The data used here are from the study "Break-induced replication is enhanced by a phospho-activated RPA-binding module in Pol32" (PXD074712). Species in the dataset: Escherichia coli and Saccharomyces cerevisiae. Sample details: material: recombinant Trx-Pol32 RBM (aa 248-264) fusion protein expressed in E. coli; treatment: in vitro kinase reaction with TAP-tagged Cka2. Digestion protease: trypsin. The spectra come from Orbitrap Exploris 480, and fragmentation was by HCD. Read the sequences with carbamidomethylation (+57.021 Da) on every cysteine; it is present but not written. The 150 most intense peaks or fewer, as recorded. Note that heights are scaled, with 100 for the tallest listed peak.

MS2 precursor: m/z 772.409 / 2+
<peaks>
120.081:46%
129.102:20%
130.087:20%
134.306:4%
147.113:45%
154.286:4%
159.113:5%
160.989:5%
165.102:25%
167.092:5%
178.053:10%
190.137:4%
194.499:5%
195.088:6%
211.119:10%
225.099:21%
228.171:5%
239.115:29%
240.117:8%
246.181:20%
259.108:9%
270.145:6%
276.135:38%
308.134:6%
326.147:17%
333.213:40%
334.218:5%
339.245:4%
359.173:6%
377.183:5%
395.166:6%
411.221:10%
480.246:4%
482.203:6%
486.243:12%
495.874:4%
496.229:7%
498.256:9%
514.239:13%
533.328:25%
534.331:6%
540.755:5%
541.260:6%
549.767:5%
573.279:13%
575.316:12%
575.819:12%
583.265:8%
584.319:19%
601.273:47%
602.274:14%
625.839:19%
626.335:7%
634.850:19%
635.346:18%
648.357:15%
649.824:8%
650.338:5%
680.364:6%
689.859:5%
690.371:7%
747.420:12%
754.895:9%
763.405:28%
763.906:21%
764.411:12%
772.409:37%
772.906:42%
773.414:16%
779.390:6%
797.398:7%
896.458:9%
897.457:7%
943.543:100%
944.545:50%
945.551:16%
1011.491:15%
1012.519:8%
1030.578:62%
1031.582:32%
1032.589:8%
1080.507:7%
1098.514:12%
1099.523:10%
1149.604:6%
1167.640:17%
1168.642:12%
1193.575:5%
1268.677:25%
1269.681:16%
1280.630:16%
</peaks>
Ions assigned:
147.113 → y1
246.181 → y2
333.213 → y3
533.328 → y5
648.357 → y6
747.420 → y7
943.543 → y9
1030.578 → y10
1167.640 → y11
584.319 → y11++
1268.677 → y12
634.850 → y12++
276.135 → b2
377.183 → b3
514.239 → b4
601.273 → b5
797.398 → b7
896.458 → b8
1011.491 → b9
1098.514 → b10
549.767 → b10++
649.824 → b12++
129.102 → y1-H2O
130.087 → y1-NH3
228.171 → y2-H2O
575.316 → y11-H2O++
625.839 → y12-H2O++
689.859 → y13-H2O++
690.371 → y13-NH3++
259.108 → b2-NH3
359.173 → b3-H2O
496.229 → b4-H2O
583.265 → b5-H2O
779.390 → b7-H2O
1080.507 → b10-H2O
540.755 → b10-H2O++
541.260 → b10-NH3++
1193.575 → b11-H2O
1280.630 → b12-H2O
486.243 → a4
573.279 → a5
763.405 → prec-H2O++
772.409 → prec++
211.119 → int TH-CO
225.099 → int HS
239.115 → int TH
308.134 → int THS-H2O
326.147 → int THS
411.221 → int PVVD
498.256 → int PVVDS
120.081 → immonium F
240.117 → int TH isotope
334.218 → y3 isotope
534.331 → y5 isotope
575.819 → y11-H2O++ isotope
602.274 → b5 isotope
635.346 → y12++ isotope
763.906 → prec-H2O++ isotope
764.411 → prec-H2O++ 2nd isotope
772.906 → prec++ isotope
773.414 → prec++ 2nd isotope
897.457 → b8 isotope
944.545 → y9 isotope
945.551 → y9 2nd isotope
1031.582 → y10 isotope
1032.589 → y10 2nd isotope
1099.523 → b10 isotope
1168.642 → y11 isotope
1269.681 → y12 isotope
Peptide: FQTHSPVVDSISVK (99%)
Modified residues: none | Theoretical neutral mass: 1542.8042 Da | Explained intensity: 90% | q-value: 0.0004 | Species: Escherichia coli | Neutral mass: 1542.803 Da | Residues the ladder does not order: F1-Q2, P6-V7